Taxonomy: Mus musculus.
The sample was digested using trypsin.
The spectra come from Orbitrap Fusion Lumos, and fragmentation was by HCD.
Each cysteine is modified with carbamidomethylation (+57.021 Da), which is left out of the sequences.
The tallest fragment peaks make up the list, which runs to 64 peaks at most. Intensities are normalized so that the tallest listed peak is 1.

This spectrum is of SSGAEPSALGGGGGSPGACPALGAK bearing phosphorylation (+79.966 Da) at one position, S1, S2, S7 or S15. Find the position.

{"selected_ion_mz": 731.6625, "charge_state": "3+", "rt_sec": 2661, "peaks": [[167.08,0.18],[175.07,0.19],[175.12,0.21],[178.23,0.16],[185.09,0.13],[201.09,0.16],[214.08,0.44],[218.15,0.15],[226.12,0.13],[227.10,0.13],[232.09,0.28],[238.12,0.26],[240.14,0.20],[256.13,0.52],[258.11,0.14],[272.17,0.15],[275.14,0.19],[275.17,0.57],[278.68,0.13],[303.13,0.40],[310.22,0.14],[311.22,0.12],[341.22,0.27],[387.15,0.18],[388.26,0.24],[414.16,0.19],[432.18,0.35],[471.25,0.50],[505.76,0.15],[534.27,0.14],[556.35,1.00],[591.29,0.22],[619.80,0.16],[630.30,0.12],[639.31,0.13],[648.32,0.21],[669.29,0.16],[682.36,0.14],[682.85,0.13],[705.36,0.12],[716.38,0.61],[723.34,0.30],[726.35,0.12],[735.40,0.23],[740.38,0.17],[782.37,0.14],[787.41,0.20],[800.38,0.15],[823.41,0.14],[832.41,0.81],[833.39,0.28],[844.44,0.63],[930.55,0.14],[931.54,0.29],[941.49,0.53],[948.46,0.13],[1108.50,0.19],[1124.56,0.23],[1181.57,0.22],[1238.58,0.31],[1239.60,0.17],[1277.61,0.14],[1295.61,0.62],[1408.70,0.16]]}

Ion(s) b9 at 800.38 and y11 at 1108.50: match for S15, no match for S7. There is a fit between b3 at 232.09, b4 at 303.13 and b5 at 432.18 and S15, and none between b3 at 232.09, b4 at 303.13 and b5 at 432.18 and S2. Looking at b3 at 232.09, b4 at 303.13 and b5 at 432.18, the match is with S15, not with S1. The answer is S15, corresponding to SSGAEPSALGGGGGS[Phospho]PGACPALGAK.

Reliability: almost certain
Matched peaks:
int(PS-H2O) 167.08
b2 175.07
int(PS) 185.09
int(AE) 201.09
b3-H2O 214.08
y2 218.15
int(PGA) 226.12
int(EP) 227.10
b3 232.09
int(PSA-H2O) 238.12
int(PSA) 256.13
int(GAE) 258.11
a4 275.14
y3 275.17
y6++ 278.68
b4 303.13
y4 388.26
b5-H2O 414.16
b5 432.18
y10++ 471.25
y11-H3PO4++ 505.76
y12-H3PO4++ 534.27
y6 556.35
y14-H3PO4++ 591.29
y15-H3PO4++ 619.80
y16-H3PO4++ 648.32
b8-H2O 669.29
y7 716.38
y18-H3PO4++ 740.38
b9-H2O 782.37
y8 787.41
b9 800.38
y20-H3PO4++ 832.41
y9 844.44
y10 941.49
y11 1108.50
y13-H3PO4 1124.56
y14-H3PO4 1181.57
y16-H3PO4 1295.61
y17-H3PO4 1408.70